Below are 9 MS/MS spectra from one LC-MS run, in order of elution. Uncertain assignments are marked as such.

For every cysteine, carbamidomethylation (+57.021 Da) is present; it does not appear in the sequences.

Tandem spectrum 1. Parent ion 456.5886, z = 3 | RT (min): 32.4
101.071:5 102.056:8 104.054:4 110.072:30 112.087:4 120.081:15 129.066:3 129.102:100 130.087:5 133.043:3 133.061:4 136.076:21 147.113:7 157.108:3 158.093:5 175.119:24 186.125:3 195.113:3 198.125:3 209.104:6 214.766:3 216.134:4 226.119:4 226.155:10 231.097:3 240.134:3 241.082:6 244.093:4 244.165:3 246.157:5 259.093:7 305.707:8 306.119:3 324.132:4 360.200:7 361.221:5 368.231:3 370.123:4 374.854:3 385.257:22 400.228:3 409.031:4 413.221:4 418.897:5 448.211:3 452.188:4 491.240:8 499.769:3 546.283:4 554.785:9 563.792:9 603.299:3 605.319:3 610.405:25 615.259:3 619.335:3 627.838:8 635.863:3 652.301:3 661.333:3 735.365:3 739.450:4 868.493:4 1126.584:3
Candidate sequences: {"LKEEEEPKPLR": "secure"}
Modified residues: none; Molecular formula: C60H102N16O20; Monoisotopic mass: 1366.7456 Da
Annotation: {"610.405": "y5", "175.119": "y1", "385.257": "y3", "563.792": "y9^2+", "554.785": "y9-H2O^2+", "627.838": "y10^2+", "102.056": "imm E", "305.707": "y5^2+", "158.093": "y1-NH3", "361.221": "y6-H2O^2+", "418.897": "y10^3+", "739.450": "y6", "112.087": "imm R-NH3", "868.493": "y7", "157.108": "y1-H2O", "619.335": "y10-NH3^2+", "368.231": "y3-NH3", "1126.584": "y9"}
Apparently also in the isolation window: HADQYKDQVDKMNAR, charge 4, m/z 455.47; its peaks: b2 209.104, y2 246.157, b3 324.132, y3 360.200, b4 452.188, y4 491.240

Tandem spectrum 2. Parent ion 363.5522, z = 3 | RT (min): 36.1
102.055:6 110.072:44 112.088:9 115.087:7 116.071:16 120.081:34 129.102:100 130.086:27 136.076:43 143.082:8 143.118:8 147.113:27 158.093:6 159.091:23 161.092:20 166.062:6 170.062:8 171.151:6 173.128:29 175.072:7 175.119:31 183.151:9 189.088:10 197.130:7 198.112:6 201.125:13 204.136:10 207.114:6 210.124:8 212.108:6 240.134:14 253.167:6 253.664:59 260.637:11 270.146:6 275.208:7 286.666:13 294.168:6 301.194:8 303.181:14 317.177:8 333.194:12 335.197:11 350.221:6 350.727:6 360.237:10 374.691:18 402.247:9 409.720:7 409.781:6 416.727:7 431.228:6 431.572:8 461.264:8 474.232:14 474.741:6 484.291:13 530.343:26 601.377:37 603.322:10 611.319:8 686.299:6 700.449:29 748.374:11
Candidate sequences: {"TSTVVAGIGRK": "probable"}
Modified residues: none; Molecular formula: C46H85N15O15; Monoisotopic mass: 1087.6350 Da
Annotation: {"129.102": "y1-H2O", "601.377": "y6", "700.449": "y7", "147.113": "y1", "130.086": "y1-NH3", "530.343": "y5", "161.092": "a2", "360.237": "y3", "189.088": "b2", "112.088": "imm R-NH3", "301.194": "y6^2+", "350.727": "y7^2+"}

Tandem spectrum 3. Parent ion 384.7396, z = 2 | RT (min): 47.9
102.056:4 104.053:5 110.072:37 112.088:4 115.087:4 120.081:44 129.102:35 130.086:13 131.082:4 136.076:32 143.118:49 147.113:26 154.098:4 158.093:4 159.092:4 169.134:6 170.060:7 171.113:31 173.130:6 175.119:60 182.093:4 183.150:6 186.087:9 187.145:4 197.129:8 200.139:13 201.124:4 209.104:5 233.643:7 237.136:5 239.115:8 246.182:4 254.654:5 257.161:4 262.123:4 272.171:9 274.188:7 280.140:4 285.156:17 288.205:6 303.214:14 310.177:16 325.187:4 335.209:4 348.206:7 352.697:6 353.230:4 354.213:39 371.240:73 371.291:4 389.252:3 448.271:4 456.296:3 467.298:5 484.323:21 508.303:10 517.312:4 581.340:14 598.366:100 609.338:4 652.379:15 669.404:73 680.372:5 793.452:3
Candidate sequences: {"VANLPVR": "probable"}
Modified residues: none; Molecular formula: C34H61N11O9; Monoisotopic mass: 767.4654 Da
Annotation: {"598.366": "y5", "669.404": "y6", "371.240": "y3", "175.119": "y1", "143.118": "a2", "354.213": "y3-NH3", "171.113": "b2", "484.323": "y4", "285.156": "b3", "652.379": "y6-NH3", "581.340": "y5-NH3", "186.087": "internal-AN", "197.129": "internal-PV", "274.188": "y2", "169.134": "internal-PV-CO", "467.298": "y4-NH3", "257.161": "a3", "335.209": "y6^2+", "158.093": "y1-NH3", "112.088": "imm R-NH3", "325.187": "internal-NLP", "353.230": "y3-H2O"}

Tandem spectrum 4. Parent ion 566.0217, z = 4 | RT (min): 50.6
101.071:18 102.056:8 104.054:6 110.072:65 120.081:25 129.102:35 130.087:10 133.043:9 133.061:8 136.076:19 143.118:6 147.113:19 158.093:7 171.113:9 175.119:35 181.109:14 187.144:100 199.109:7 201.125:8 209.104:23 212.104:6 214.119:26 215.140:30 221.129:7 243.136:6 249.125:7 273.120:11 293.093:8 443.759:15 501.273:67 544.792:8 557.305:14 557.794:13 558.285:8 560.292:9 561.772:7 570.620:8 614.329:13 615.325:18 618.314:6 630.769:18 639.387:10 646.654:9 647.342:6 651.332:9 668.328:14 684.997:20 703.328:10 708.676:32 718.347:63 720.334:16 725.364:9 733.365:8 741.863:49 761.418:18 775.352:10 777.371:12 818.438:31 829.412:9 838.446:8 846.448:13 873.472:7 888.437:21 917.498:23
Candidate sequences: {"HADIDRHDNADDRLEALER": "probable"}
Modified residues: none; Molecular formula: C91H145N33O35; Monoisotopic mass: 2260.0581 Da
Annotation: {"501.273": "y8^2+", "110.072": "imm H", "175.119": "y1", "708.676": "y18^3+", "209.104": "b2", "684.997": "y17^3+", "630.769": "b11^2+", "443.759": "y7^2+", "181.109": "a2", "777.371": "y13^2+", "646.654": "y16^3+", "651.332": "y11^2+", "570.620": "y14^3+", "102.056": "imm E", "561.772": "precursor-NH3^4+", "158.093": "y1-NH3"}

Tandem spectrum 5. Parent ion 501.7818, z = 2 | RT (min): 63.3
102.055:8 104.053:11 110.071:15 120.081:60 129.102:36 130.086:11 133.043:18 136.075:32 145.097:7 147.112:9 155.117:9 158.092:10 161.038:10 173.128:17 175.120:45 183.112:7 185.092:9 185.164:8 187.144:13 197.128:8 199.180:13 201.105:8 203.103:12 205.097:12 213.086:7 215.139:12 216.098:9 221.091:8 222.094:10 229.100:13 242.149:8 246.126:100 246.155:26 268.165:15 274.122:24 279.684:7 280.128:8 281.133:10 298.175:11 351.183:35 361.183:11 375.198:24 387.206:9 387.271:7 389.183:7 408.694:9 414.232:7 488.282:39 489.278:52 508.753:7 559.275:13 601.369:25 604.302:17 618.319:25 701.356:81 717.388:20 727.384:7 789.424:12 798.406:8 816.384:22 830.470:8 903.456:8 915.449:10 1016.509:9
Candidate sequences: {"ATLVNIESR": "probable"}
Modified residues: none; Molecular formula: C42H75N13O15; Monoisotopic mass: 1001.5506 Da
Annotation: {"175.120": "y1", "618.319": "y5", "717.388": "y6", "268.165": "b3-H2O", "158.092": "y1-NH3", "102.055": "imm E", "830.470": "y7", "145.097": "a2"}

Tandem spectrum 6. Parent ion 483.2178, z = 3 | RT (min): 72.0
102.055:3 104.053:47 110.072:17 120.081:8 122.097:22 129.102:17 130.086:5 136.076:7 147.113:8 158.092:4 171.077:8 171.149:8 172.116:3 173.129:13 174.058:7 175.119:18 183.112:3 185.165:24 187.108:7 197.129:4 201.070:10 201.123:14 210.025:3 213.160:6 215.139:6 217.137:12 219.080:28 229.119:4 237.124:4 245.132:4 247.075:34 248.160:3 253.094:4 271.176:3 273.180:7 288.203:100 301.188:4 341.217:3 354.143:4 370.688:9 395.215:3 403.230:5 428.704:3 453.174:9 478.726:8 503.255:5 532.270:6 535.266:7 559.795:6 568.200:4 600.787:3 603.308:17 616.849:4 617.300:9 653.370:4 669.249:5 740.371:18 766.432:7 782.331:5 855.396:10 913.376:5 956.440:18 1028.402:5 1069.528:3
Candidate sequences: {"M[Oxidation]ACTLHTNQEAR": "favoured"}
Annotation: {"104.053": "imm M", "219.080": "b2", "175.119": "y1", "110.072": "imm H", "201.070": "b2-H2O", "855.396": "y7", "617.300": "y5", "535.266": "y9^2+", "503.255": "y4", "158.092": "y1-NH3", "1069.528": "y9", "102.055": "imm E"}

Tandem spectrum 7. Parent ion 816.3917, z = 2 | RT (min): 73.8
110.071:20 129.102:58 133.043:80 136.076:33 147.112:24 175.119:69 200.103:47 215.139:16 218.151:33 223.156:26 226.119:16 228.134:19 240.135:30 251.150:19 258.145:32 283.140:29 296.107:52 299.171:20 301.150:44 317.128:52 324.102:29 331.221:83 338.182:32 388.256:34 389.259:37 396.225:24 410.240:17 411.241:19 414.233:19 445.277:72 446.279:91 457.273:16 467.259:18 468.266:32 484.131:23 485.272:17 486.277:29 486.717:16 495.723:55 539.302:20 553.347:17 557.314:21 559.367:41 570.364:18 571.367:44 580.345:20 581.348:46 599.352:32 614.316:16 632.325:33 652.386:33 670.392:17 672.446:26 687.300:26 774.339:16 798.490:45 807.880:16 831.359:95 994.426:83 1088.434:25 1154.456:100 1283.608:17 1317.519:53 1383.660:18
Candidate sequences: {"AQTLIDEGGDWDRR": "probable"}
Modified residues: none; Molecular formula: C68H106N22O25; Monoisotopic mass: 1630.7699 Da
Annotation: {"331.221": "y2", "175.119": "y1", "495.723": "y8^2+", "200.103": "b2", "301.150": "b3", "632.325": "y4", "283.140": "b3-H2O", "1088.434": "y9-NH3", "396.225": "b4-H2O", "414.233": "b4", "614.316": "y4-H2O", "486.717": "y8-H2O^2+", "807.880": "precursor-NH3^2+"}

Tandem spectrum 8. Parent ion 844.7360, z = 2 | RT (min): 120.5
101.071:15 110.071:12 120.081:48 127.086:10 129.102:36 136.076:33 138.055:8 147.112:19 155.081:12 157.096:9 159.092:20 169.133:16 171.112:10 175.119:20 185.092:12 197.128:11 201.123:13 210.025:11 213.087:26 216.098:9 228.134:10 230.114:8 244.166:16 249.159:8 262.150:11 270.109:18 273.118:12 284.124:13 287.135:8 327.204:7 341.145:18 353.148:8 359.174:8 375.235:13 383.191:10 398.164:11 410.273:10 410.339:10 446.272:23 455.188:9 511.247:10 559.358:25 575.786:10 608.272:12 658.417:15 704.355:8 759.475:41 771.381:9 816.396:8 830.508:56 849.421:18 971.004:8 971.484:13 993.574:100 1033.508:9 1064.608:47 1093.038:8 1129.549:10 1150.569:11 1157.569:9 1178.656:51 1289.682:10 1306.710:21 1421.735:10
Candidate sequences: none found

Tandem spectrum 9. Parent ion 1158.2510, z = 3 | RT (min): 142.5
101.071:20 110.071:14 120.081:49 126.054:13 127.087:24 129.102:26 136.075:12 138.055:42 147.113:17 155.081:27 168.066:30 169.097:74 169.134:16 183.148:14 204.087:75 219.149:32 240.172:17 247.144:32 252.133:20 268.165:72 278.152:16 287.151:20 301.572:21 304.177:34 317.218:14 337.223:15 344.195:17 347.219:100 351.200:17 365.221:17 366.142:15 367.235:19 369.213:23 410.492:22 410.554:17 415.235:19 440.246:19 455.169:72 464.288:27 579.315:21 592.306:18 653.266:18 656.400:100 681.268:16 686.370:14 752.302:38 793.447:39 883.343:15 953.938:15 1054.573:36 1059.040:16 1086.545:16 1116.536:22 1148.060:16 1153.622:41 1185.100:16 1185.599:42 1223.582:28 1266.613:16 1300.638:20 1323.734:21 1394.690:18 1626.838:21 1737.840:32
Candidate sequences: {"VFPAVTASTTEGPVSSSLDSTDGIVNFHPLEGLK": "probable"}
Modified residues: none; Molecular formula: C154H242N38O53; Monoisotopic mass: 3471.7409 Da
Annotation: {"656.400": "y6", "268.165": "internal-PAV", "120.081": "imm F", "1185.599": "y23^2+ isotope", "1153.622": "y10", "793.447": "y7", "1054.573": "y9", "219.149": "a2", "247.144": "b2", "129.102": "y1-H2O", "369.213": "internal-PAVT", "1323.734": "y12", "1626.838": "y15", "440.246": "internal-PAVTA", "415.235": "b4", "344.195": "b3", "147.113": "y1", "1185.100": "y23^2+", "1086.545": "b11-H2O", "1148.060": "y22-NH3^2+", "317.218": "y3", "110.071": "imm H"}

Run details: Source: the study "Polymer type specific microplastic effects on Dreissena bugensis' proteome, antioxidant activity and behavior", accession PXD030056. The sample derives from Dreissena rostriformis bugensis. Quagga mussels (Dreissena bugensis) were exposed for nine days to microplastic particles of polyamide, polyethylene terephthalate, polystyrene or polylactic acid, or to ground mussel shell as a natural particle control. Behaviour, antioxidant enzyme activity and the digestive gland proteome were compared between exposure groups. Recorded for this sample: material: digestive gland. The proteins were cleaved with trypsin. Analysis was carried out on Q Exactive HF-X.